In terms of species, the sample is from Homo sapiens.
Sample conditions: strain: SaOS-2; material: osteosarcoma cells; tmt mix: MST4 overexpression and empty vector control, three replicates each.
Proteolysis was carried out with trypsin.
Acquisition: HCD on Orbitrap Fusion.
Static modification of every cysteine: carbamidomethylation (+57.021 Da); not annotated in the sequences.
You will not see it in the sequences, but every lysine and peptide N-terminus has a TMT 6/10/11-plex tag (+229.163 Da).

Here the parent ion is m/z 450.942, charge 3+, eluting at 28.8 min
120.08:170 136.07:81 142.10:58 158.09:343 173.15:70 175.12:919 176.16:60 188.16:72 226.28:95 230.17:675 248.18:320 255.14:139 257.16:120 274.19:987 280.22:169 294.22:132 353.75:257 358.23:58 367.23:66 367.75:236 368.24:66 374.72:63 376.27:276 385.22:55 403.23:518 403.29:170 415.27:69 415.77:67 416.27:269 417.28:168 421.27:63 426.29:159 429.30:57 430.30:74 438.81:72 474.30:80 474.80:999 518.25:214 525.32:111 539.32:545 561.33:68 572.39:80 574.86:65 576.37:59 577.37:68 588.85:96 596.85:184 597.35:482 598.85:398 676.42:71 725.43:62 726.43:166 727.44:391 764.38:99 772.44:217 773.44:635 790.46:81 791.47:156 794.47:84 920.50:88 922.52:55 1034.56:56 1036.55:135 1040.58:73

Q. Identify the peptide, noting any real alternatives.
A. KFVN[Deamidated]EVR
Match confidence: 99%

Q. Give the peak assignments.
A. {"y1": 175.12, "y2": 274.19, "y3": 403.23, "y4": 518.25, "y6": 764.38, "b1++": 294.22, "b2++": 367.75, "b3++": 417.28, "b4++": 474.80, "b5++": 539.32, "b6++": 588.85, "y1-NH3": 158.09, "y2-NH3": 257.16, "y3-H2O": 385.22, "imm F": 120.08, "intact tag": 230.17}

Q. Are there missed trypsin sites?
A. Cleavage did not occur after K1; the total is 1.

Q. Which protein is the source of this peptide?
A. V-type proton ATPase 116 kDa subunit a 1 (ATP6V0A1, Q93050), residues 50 to 56; number of other genes with the same peptide: 1.

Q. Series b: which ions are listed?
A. b1, b2, b3, b4, b5 and b6.